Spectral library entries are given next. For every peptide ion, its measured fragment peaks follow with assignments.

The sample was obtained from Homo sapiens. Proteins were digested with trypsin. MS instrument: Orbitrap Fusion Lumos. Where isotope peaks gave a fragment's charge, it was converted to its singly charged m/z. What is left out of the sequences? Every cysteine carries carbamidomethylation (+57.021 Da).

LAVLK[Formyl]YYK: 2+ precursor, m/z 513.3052
110.071 5
112.075 4
120.080 5
129.102 9 y1-H2O+
130.086 5 y1-NH3+
136.075 21 imm. Y
147.113 13 y1+
157.133 53 a2+
171.112 4 internal-AV
175.119 4
178.053 5
178.267 8
183.113 4
185.128 58 b2+
185.164 11 internal-VL-CO
195.113 4
213.161 4 internal-VL
216.122 10
239.114 6
244.166 9
247.107 7
270.181 14 internal-LK[Formyl]
284.197 11 b3+
292.165 8 y2-H2O+
310.176 21 y2+
320.161 5 internal-K[Formyl]Y
341.219 24
369.250 23 internal-VLK[Formyl]
433.246 11 internal-LK[Formyl]Y
438.272 67
457.210 26
473.240 24 y3+
475.222 7
496.252 11
532.314 5 internal-VLK[Formyl]Y
551.355 4
629.330 52 y4+
742.414 75 y5+
841.482 100 y6+
912.519 54 y7+
Est. probability: 90%